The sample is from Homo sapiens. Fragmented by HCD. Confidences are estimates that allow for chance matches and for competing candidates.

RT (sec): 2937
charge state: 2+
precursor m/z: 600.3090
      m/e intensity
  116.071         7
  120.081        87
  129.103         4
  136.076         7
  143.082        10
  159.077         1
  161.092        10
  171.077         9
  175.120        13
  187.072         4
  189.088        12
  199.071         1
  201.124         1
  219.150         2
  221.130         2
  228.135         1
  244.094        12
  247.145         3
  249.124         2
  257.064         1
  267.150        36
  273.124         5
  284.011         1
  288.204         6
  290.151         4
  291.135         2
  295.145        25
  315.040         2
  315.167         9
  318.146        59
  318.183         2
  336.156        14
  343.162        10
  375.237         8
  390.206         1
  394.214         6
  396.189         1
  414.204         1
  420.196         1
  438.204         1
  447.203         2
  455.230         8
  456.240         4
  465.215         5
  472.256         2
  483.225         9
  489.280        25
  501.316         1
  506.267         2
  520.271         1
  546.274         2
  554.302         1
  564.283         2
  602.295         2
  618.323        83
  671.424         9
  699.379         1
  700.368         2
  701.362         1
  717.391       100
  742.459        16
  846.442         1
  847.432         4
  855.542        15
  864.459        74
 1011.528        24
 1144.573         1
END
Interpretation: STFFVENSLR
Confidence: secure, 99%
Modifications: none
Calculated monoisotopic mass: 1198.5982 Da
Share of listed intensity explained: 86%
From protein: Conserved oligomeric Golgi complex subunit 6 (COG6, Q9Y2V7)
Observed mass: 1198.603 Da
Fragment matches:
- 120.08: immonium F
- 161.09: a2
- 171.08: b2-H2O
- 175.12: y1
- 189.09: b2
- 201.12: internal SL
- 219.15: internal FV-CO
- 221.13: internal TF-CO
- 244.09: internal EN
- 247.15: internal FV
- 249.12: internal TF
- 267.15: internal FF-CO
- 288.20: y2
- 295.15: internal FF
- 315.17: internal NSL
- 318.15: b3-H2O
- 336.16: b3
- 343.16: internal VEN
- 375.24: y3
- 394.21: internal FFV
- 455.23: a4
- 465.22: b4-H2O
- 472.26: y4-NH3
- 483.23: b4
- 489.28: y4
- 506.27: y8++
- 564.28: b5-H2O
- 618.32: y5
- 699.38: y6-H2O
- 700.37: y6-NH3
- 717.39: y6
- 846.44: y7-H2O
- 847.43: y7-NH3
- 864.46: y7
- 1011.53: y8